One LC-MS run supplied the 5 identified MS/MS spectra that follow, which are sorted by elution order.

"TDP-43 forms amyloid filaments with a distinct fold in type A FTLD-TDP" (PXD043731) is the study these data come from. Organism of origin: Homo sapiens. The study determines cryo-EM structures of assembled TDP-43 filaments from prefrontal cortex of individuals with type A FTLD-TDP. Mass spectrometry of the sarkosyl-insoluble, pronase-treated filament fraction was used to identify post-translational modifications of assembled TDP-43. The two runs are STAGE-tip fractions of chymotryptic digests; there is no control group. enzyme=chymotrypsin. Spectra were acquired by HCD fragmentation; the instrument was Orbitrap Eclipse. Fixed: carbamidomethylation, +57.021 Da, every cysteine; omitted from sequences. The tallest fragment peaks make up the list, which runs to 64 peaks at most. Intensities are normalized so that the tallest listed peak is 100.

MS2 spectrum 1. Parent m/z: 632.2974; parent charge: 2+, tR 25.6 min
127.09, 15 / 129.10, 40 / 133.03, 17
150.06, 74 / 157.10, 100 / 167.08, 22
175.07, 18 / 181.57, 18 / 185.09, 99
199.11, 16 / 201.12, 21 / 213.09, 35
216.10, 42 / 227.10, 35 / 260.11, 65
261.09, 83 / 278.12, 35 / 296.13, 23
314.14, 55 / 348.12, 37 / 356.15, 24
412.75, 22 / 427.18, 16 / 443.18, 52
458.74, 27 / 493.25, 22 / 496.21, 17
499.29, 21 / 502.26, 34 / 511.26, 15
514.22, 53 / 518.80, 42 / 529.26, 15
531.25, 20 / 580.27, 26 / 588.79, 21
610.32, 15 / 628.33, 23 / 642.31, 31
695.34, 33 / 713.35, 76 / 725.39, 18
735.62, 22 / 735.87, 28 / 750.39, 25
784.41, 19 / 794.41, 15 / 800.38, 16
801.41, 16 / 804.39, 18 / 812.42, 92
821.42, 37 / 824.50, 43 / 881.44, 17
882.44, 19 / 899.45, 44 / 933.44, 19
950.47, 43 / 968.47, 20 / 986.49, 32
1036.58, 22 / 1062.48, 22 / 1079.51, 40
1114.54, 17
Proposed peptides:
1. SPEEAKAVSSQM (99%)
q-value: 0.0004
Protein: Succinate--CoA ligase [ADP-forming] subunit beta, mitochondrial (SUCLA2, Q9P2R7)
Location: 124-135
Specificity: one end was not made by the enzyme
Ion assignments:
127.09, 15 ? / 129.10, 40 ? / 133.03, 17 ?
150.06, 74 y1 / 157.10, 100 a2 / 167.08, 22 b2-H2O
175.07, 18 internal SS / 181.57, 18 ? / 185.09, 99 b2
199.11, 16 internal PE-CO / 201.12, 21 ? / 213.09, 35 ?
216.10, 42 internal SQ / 227.10, 35 internal PE / 260.11, 65 y2-H2O
261.09, 83 y2-NH3 / 278.12, 35 y2 / 296.13, 23 b3-H2O
314.14, 55 b3 / 348.12, 37 y3-NH3 / 356.15, 24 internal PEE
412.75, 22 ? / 427.18, 16 internal PEEA / 443.18, 52 b4
458.74, 27 ? / 493.25, 22 ? / 496.21, 17 b5-H2O
499.29, 21 ? / 502.26, 34 ? / 511.26, 15 ?
514.22, 53 b5 / 518.80, 42 ? / 529.26, 15 ?
531.25, 20 y10-H2O²⁺ / 580.27, 26 y11-NH3²⁺ / 588.79, 21 y11²⁺
610.32, 15 ? / 628.33, 23 ? / 642.31, 31 b6
695.34, 33 b7-H2O / 713.35, 76 b7 / 725.39, 18 ?
735.62, 22 ? / 735.87, 28 ? / 750.39, 25 y7
784.41, 19 ? / 794.41, 15 b8-H2O / 800.38, 16 ?
801.41, 16 ? / 804.39, 18 y8-NH3 / 812.42, 92 b8
821.42, 37 y8 / 824.50, 43 ? / 881.44, 17 b9-H2O
882.44, 19 ? / 899.45, 44 b9 / 933.44, 19 y9-NH3
950.47, 43 y9 / 968.47, 20 b10-H2O / 986.49, 32 b10
1036.58, 22 ? / 1062.48, 22 y10-NH3 / 1079.51, 40 y10
1114.54, 17 b11

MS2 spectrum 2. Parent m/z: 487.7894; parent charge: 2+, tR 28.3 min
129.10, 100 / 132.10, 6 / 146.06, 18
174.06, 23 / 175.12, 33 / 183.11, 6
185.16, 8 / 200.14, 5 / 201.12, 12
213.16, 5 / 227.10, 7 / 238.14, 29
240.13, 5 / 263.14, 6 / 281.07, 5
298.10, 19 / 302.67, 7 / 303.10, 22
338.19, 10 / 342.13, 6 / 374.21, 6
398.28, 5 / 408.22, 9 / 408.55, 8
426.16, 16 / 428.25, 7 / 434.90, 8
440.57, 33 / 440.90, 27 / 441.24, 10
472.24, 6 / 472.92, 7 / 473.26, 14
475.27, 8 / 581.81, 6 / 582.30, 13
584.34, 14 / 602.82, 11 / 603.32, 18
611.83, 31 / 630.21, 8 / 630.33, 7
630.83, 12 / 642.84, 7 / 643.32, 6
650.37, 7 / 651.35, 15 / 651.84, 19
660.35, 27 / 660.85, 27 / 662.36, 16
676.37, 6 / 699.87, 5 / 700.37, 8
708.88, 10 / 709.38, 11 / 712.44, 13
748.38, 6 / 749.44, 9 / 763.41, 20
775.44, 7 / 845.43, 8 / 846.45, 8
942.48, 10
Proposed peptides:
1. KAVVGEKIM (90%)
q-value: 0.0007
Protein: Syntaxin-binding protein 1 (STXBP1, P61764)
Location: 7-15
Specificity: one end was not made by the enzyme
Ion assignments:
129.10, 100 ? / 132.10, 6 ? / 146.06, 18 ?
174.06, 23 ? / 175.12, 33 ? / 183.11, 6 b2-NH3
185.16, 8 ? / 200.14, 5 b2 / 201.12, 12 ?
213.16, 5 ? / 227.10, 7 ? / 238.14, 29 ?
240.13, 5 ? / 263.14, 6 y2 / 281.07, 5 ?
298.10, 19 ? / 302.67, 7 ? / 303.10, 22 ?
338.19, 10 ? / 342.13, 6 ? / 374.21, 6 y3-NH3
398.28, 5 b4 / 408.22, 9 ? / 408.55, 8 ?
426.16, 16 ? / 428.25, 7 ? / 434.90, 8 ?
440.57, 33 ? / 440.90, 27 ? / 441.24, 10 ?
472.24, 6 ? / 472.92, 7 ? / 473.26, 14 ?
475.27, 8 ? / 581.81, 6 ? / 582.30, 13 ?
584.34, 14 b6 / 602.82, 11 ? / 603.32, 18 ?
611.83, 31 ? / 630.21, 8 ? / 630.33, 7 ?
630.83, 12 ? / 642.84, 7 ? / 643.32, 6 ?
650.37, 7 ? / 651.35, 15 ? / 651.84, 19 ?
660.35, 27 ? / 660.85, 27 ? / 662.36, 16 ?
676.37, 6 y6 / 699.87, 5 ? / 700.37, 8 ?
708.88, 10 ? / 709.38, 11 ? / 712.44, 13 b7
748.38, 6 ? / 749.44, 9 ? / 763.41, 20 ?
775.44, 7 y7 / 845.43, 8 ? / 846.45, 8 ?
942.48, 10 ?

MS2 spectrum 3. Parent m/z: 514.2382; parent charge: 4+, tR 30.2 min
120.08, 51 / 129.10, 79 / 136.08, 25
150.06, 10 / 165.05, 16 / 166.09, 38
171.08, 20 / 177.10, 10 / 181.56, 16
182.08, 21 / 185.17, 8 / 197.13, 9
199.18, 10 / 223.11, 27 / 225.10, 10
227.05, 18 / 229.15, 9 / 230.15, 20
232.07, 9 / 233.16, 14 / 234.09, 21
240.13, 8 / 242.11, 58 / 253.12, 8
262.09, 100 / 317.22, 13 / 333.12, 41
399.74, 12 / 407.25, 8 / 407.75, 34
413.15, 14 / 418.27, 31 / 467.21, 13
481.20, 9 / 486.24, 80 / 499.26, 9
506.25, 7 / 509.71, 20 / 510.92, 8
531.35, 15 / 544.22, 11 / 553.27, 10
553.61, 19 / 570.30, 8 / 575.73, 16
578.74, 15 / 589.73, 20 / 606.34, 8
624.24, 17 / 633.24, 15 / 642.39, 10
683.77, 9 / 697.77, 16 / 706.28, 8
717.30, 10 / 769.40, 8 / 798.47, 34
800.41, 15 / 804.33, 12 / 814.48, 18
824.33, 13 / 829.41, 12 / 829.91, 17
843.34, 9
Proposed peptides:
1. ARYGESCHGCSEQITKGL at M+1 (99%)
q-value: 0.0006
Protein: LIM domain kinase 1 (LIMK1, P53667)
Location: 78-95
Ion assignments:
120.08, 51 ? / 129.10, 79 ? / 136.08, 25 immonium Y
150.06, 10 ? / 165.05, 16 ? / 166.09, 38 ?
171.08, 20 ? / 177.10, 10 ? / 181.56, 16 ?
182.08, 21 ? / 185.17, 8 ? / 197.13, 9 ?
199.18, 10 ? / 223.11, 27 ? / 225.10, 10 ?
227.05, 18 ? / 229.15, 9 ? / 230.15, 20 ?
232.07, 9 ? / 233.16, 14 ? / 234.09, 21 ?
240.13, 8 ? / 242.11, 58 ? / 253.12, 8 ?
262.09, 100 ? / 317.22, 13 y3 / 333.12, 41 ?
399.74, 12 ? / 407.25, 8 ? / 407.75, 34 ?
413.15, 14 ? / 418.27, 31 y4 / 467.21, 13 ?
481.20, 9 b8²⁺ / 486.24, 80 ? / 499.26, 9 ?
506.25, 7 ? / 509.71, 20 b9²⁺ / 510.92, 8 ?
531.35, 15 y5 / 544.22, 11 ? / 553.27, 10 ?
553.61, 19 ? / 570.30, 8 ? / 575.73, 16 ?
578.74, 15 ? / 589.73, 20 b10²⁺ / 606.34, 8 ?
624.24, 17 b11-H2O²⁺ / 633.24, 15 b11²⁺ / 642.39, 10 y6-NH3
683.77, 9 ? / 697.77, 16 b12²⁺ / 706.28, 8 ?
717.30, 10 ? / 769.40, 8 ? / 798.47, 34 ?
800.41, 15 ? / 804.33, 12 ? / 814.48, 18 ?
824.33, 13 b7 / 829.41, 12 ? / 829.91, 17 ?
843.34, 9 ?

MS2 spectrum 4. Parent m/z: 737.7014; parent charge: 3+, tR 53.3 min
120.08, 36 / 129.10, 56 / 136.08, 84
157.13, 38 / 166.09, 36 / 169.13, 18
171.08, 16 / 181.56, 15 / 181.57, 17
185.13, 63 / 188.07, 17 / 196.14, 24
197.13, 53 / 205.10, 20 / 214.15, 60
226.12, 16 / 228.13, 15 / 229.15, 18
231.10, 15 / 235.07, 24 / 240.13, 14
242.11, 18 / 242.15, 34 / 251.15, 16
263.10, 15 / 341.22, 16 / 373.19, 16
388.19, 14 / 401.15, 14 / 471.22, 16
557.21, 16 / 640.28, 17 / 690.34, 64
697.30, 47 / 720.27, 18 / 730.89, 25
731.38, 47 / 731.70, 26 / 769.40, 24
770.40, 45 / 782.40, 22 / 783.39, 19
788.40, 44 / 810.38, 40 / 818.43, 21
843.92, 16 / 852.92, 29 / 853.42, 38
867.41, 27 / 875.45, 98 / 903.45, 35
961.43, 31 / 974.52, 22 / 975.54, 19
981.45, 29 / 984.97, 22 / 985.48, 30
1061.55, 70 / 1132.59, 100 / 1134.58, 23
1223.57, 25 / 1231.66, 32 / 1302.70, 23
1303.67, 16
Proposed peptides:
1. QLYTEDGTAVASVGKGQRCGL at M+1 (99%)
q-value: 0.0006
Protein: Alanine--tRNA ligase, mitochondrial (AARS2, Q5JTZ9)
Location: 537-557
Ion assignments:
120.08, 36 ? / 129.10, 56 ? / 136.08, 84 immonium Y
157.13, 38 ? / 166.09, 36 ? / 169.13, 18 ?
171.08, 16 ? / 181.56, 15 ? / 181.57, 17 ?
185.13, 63 ? / 188.07, 17 ? / 196.14, 24 ?
197.13, 53 ? / 205.10, 20 ? / 214.15, 60 a2
226.12, 16 ? / 228.13, 15 ? / 229.15, 18 ?
231.10, 15 internal TE / 235.07, 24 ? / 240.13, 14 ?
242.11, 18 ? / 242.15, 34 b2 / 251.15, 16 ?
263.10, 15 ? / 341.22, 16 ? / 373.19, 16 ?
388.19, 14 b3-NH3 / 401.15, 14 ? / 471.22, 16 ?
557.21, 16 ? / 640.28, 17 ? / 690.34, 64 y6
697.30, 47 ? / 720.27, 18 ? / 730.89, 25 y15²⁺
731.38, 47 ? / 731.70, 26 prec-NH3³⁺ / 769.40, 24 ?
770.40, 45 ? / 782.40, 22 ? / 783.39, 19 ?
788.40, 44 y16²⁺ / 810.38, 40 ? / 818.43, 21 y7
843.92, 16 y17-H2O²⁺ / 852.92, 29 y17²⁺ / 853.42, 38 b17²⁺
867.41, 27 ? / 875.45, 98 y8 / 903.45, 35 y18²⁺
961.43, 31 b9-H2O / 974.52, 22 y9 / 975.54, 19 ?
981.45, 29 ? / 984.97, 22 y19²⁺ / 985.48, 30 y19²⁺ M+1
1061.55, 70 y10 / 1132.59, 100 y11 / 1134.58, 23 ?
1223.57, 25 ? / 1231.66, 32 y12 / 1302.70, 23 y13
1303.67, 16 ?

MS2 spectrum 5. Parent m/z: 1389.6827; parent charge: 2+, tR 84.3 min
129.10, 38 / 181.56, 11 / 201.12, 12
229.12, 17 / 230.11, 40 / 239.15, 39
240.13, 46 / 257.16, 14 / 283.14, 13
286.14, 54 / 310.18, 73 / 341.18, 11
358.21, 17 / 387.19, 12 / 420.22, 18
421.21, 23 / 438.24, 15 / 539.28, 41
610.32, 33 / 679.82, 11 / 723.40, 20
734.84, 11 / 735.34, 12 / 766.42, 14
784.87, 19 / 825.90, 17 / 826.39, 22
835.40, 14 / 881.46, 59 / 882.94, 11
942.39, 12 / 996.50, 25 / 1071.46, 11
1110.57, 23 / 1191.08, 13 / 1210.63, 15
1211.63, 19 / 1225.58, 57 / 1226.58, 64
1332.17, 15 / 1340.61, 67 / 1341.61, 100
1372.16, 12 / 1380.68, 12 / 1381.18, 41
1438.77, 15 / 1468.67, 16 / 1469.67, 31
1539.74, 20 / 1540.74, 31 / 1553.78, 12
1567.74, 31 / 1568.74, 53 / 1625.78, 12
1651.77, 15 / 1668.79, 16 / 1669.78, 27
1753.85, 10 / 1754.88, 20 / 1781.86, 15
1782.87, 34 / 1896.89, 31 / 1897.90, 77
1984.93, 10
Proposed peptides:
1. DLGLPNRDQTDDQVTIDSALATQKY at M+1 (95%)
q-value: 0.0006
Protein: Isocitrate dehydrogenase [NADP], mitochondrial (IDH2, P48735)
Location: 83-107
Ion assignments:
129.10, 38 ? / 181.56, 11 ? / 201.12, 12 a2
229.12, 17 b2 / 230.11, 40 internal QT / 239.15, 39 ?
240.13, 46 ? / 257.16, 14 internal QK / 283.14, 13 ?
286.14, 54 b3 / 310.18, 73 y2 / 341.18, 11 ?
358.21, 17 internal TQK / 387.19, 12 internal IDSA / 420.22, 18 y3-H2O
421.21, 23 y3-NH3 / 438.24, 15 y3 / 539.28, 41 y4
610.32, 33 b6 / 679.82, 11 ? / 723.40, 20 y6
734.84, 11 b13²⁺ / 735.34, 12 b13²⁺ M+1 / 766.42, 14 b7
784.87, 19 ? / 825.90, 17 b15-H2O²⁺ / 826.39, 22 b15-NH3²⁺
835.40, 14 ? / 881.46, 59 ? / 882.94, 11 ?
942.39, 12 ? / 996.50, 25 y9 / 1071.46, 11 ?
1110.57, 23 ? / 1191.08, 13 ? / 1210.63, 15 y11
1211.63, 19 y11 M+1 / 1225.58, 57 b11 / 1226.58, 64 b11 M+1
1332.17, 15 ? / 1340.61, 67 b12 / 1341.61, 100 b12 M+1
1372.16, 12 ? / 1380.68, 12 prec-NH3²⁺ / 1381.18, 41 prec-NH3²⁺ M+1
1438.77, 15 ? / 1468.67, 16 b13 / 1469.67, 31 b13 M+1
1539.74, 20 a14 / 1540.74, 31 a14 M+1 / 1553.78, 12 ?
1567.74, 31 b14 / 1568.74, 53 b14 M+1 / 1625.78, 12 ?
1651.77, 15 b15-NH3 / 1668.79, 16 b15 / 1669.78, 27 b15 M+1
1753.85, 10 ? / 1754.88, 20 ? / 1781.86, 15 b16
1782.87, 34 b16 M+1 / 1896.89, 31 b17 / 1897.90, 77 b17 M+1
1984.93, 10 ?